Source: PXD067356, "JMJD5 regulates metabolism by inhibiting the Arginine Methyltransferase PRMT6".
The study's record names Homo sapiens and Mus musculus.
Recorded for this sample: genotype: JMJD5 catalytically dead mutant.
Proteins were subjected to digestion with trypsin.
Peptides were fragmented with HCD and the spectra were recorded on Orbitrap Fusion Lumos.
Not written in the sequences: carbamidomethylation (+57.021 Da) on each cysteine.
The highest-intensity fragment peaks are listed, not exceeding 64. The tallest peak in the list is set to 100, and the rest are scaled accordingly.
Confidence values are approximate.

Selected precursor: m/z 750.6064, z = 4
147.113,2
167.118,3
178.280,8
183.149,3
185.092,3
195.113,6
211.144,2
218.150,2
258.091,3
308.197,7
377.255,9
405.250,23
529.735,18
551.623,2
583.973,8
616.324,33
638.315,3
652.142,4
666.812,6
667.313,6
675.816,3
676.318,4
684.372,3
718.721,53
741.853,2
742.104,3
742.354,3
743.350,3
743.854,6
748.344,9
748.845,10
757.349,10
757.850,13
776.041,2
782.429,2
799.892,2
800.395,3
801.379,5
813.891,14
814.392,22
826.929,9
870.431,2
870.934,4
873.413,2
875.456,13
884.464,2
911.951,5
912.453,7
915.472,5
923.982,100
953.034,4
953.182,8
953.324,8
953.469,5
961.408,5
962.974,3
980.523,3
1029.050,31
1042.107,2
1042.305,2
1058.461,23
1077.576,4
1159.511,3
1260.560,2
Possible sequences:
  LDFRLHFSCSSYLITTPCYSDAFAK (very strong)
Modified residues: only the fixed ones
Chemical formula: C136H199N33O40S2
Share of listed intensity explained: 32%
Backbone bonds with an ion: 12 of 24
Observed mass: 2998.396 Da
Stretches of unproven order: L1-H6, F7-S11, S20-F23
Fragment annotation: 147.113 [y1]; 218.150 [y2]; 529.735 [y9^2+]; 638.315 [y6]; 666.812 [b11-H2O^2+]; 667.313 [b11-H2O^2+ isotope]; 675.816 [b11^2+]; 676.318 [b11^2+ isotope]; 748.344 [b12-H2O^2+]; 748.845 [b12-H2O^2+ isotope]; 757.349 [b12^2+]; 757.850 [b12^2+ isotope]; 782.429 [b6]; 801.379 [y7]; 813.891 [b13^2+]; 814.392 [b13^2+ isotope]; 870.431 [b14^2+]; 870.934 [b14^2+ isotope]; 911.951 [b15-H2O^2+]; 912.453 [b15-H2O^2+ isotope]; 961.408 [y8]; 962.974 [b16-NH3^2+]; 1058.461 [y9]; 1159.511 [y10]; 1260.560 [y11]